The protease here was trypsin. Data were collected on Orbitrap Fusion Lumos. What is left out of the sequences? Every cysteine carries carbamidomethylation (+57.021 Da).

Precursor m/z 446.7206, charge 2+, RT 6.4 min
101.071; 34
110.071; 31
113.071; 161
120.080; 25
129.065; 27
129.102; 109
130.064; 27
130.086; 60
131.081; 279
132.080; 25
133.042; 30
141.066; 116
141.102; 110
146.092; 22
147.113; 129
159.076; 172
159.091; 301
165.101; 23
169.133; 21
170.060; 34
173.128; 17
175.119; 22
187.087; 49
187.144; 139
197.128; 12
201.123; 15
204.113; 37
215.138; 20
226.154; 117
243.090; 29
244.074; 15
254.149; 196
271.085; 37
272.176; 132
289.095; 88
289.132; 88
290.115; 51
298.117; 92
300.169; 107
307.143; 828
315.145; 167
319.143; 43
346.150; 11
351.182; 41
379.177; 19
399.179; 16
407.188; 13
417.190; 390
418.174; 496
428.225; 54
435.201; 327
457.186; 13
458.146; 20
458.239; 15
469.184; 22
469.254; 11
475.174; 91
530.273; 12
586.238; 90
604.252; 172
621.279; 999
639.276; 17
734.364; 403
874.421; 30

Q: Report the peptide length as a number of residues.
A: 7 residues long.

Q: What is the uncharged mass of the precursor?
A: Neutral mass = 2 × (m/z − 1.00728) = 891.427 Da.

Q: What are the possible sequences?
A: GTLWQCK
ID confidence: almost certain

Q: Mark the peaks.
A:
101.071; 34 immonium Q
110.071; 31 ?
113.071; 161 ?
120.080; 25 ?
129.065; 27 ?
129.102; 109 y1-H2O
130.064; 27 ?
130.086; 60 y1-NH3
131.081; 279 a2
132.080; 25 ?
133.042; 30 immonium C(cam)
141.066; 116 b2-H2O
141.102; 110 ?
146.092; 22 ?
147.113; 129 y1
159.076; 172 b2
159.091; 301 immonium W
165.101; 23 ?
169.133; 21 ?
170.060; 34 ?
173.128; 17 ?
175.119; 22 ?
187.087; 49 ?
187.144; 139 internal TL-CO
197.128; 12 internal TL-H2O
201.123; 15 ?
204.113; 37 ?
215.138; 20 internal TL
226.154; 117 ?
243.090; 29 ?
244.074; 15 ?
254.149; 196 b3-H2O
271.085; 37 ?
272.176; 132 internal LW-CO
289.095; 88 internal QC
289.132; 88 y2-H2O
290.115; 51 y2-NH3
298.117; 92 ?
300.169; 107 internal LW
307.143; 828 y2
315.145; 167 internal WQ
319.143; 43 ?
346.150; 11 ?
351.182; 41 ?
379.177; 19 ?
399.179; 16 ?
407.188; 13 ?
417.190; 390 y3-H2O
418.174; 496 y3-NH3
428.225; 54 internal LWQ
435.201; 327 y3
457.186; 13 ?
458.146; 20 ?
458.239; 15 b4
469.184; 22 ?
469.254; 11 ?
475.174; 91 internal WQC
530.273; 12 ?
586.238; 90 ?
604.252; 172 y4-NH3
621.279; 999 y4
639.276; 17 ?
734.364; 403 y5
874.421; 30 ?